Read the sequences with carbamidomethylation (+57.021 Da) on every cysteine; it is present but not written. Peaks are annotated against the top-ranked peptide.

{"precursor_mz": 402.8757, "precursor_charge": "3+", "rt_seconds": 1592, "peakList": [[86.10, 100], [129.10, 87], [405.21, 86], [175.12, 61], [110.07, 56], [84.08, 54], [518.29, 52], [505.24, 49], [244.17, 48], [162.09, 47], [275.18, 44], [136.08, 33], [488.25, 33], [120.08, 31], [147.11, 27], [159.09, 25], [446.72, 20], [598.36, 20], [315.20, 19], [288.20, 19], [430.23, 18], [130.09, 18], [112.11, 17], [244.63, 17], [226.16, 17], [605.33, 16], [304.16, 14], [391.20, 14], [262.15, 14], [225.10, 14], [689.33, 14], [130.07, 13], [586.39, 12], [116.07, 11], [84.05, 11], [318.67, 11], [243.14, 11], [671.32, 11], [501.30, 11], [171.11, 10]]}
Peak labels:
K-NH3 immonium	84.08
L/I immonium	86.10
F immonium	120.08
y1+	175.12
b2+	243.14
y2+	304.16
internal KFD	391.20
y3+	405.21
internal KFDP	488.25
b4+	505.24
y4+	518.29
y5+	605.33
b6-H2O+	671.32
b6+	689.33
Peptide call: NKFDPSLTQ[+0.9840]R
Confidence: confident
Modifications: deamidation on Q9; Monoisotopic mass: 1205.6041 Da; Error: +1.0 ppm; Matched intensity: 46%; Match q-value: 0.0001; Organism: Homo sapiens; Measured neutral mass: 1205.605 Da

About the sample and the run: Taxonomy: Homo sapiens. Plasma depleted of six abundant proteins (Hu6 affinity cartridge), short SDS-PAGE migration, single band excised, trypsin digestion, label-free LC-MS/MS on Q Exactive HF. Experimental condition: material: depleted plasma; treatment: adalimumab; clinical group: axial spondyloarthritis, responder. Digestion of the proteins employed trypsin. Data were collected on Q Exactive HF.